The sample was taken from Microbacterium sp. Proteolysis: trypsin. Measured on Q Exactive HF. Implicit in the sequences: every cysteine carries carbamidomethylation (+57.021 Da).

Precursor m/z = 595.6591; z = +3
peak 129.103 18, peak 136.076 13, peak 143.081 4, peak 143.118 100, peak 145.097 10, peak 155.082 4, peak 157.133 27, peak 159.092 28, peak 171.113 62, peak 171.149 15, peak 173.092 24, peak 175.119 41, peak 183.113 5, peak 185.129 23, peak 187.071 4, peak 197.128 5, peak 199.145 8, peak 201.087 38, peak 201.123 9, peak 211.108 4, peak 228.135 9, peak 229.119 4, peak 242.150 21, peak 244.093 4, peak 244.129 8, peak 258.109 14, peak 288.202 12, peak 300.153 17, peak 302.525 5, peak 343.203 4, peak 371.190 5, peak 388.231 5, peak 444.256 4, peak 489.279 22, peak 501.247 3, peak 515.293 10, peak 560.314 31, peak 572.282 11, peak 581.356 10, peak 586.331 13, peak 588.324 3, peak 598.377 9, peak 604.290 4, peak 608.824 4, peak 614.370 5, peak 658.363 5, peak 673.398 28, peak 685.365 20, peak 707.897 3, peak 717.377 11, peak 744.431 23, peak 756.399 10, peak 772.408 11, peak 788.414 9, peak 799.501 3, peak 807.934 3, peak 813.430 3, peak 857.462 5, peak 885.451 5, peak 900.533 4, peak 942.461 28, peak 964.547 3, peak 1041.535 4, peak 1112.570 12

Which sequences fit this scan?
#1 GRTADAIAEGVAIATAAAR	99%

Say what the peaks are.
175.119 y1, 228.135 int. GVA, 244.129 int. ATA, 258.109 int. ADA, 300.153 int. DAI, 371.190 int. ADAI, 388.231 y4, 489.279 y5, 501.247 b5, 515.293 y11++, 560.314 y6, 572.282 b6, 673.398 y7, 685.365 b7, 744.431 y8, 756.399 b8, 885.451 b9, 900.533 y10, 942.461 b10, 1041.535 b11, 1112.570 b12

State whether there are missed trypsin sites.
Count: 1. Location: after R2.

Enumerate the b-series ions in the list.
b5, b6, b7, b8, b9, b10, b11 and b12.

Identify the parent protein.
Asparagine synthase (MLI01_29660, A0A4Y4B8D4, Microbacterium maritypicum), residues 4 to 22 (shared; other genes: 1).